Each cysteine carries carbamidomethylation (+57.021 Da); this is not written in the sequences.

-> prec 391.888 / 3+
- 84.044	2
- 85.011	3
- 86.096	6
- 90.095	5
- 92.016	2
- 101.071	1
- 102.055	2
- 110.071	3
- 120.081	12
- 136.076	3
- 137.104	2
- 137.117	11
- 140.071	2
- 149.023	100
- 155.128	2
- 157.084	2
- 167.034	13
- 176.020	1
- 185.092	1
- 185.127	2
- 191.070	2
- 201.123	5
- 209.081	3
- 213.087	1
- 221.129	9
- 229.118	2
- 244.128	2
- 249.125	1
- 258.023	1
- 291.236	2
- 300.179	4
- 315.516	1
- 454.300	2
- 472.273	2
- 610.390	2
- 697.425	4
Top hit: VETFSGVYK[+8.0142]K[+8.0142] [0.85]
Formula: C42[13C]12H84N8[15N]4O16 | Explained intensity: 23% | Cleavages seen: 6 of 9 | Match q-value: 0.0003 | Taxon: Homo sapiens | Neutral mass: 1172.642 Da | Residues whose order the peaks leave open: V1-E2, T3-F4, G6-V7
Fragment ions: 84.044 imm(E-H2O); 102.055 imm(E); 120.081 imm(F); 136.076 imm(Y); 137.117 y1-H2O; 155.128 y1; 201.123 a2; 229.118 b2; 291.236 y2; 454.300 y3; 610.390 y5; 697.425 y6

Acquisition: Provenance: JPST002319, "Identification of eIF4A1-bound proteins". The material is from Homo sapiens. Experimental condition: strain: HEK293; material: cells; extract: streptavidin pulldown; silac mix: light naive cells vs heavy SBP-tagged eIF4A1-expressing cells. The sample was digested using trypsin. Instrument = Q Exactive.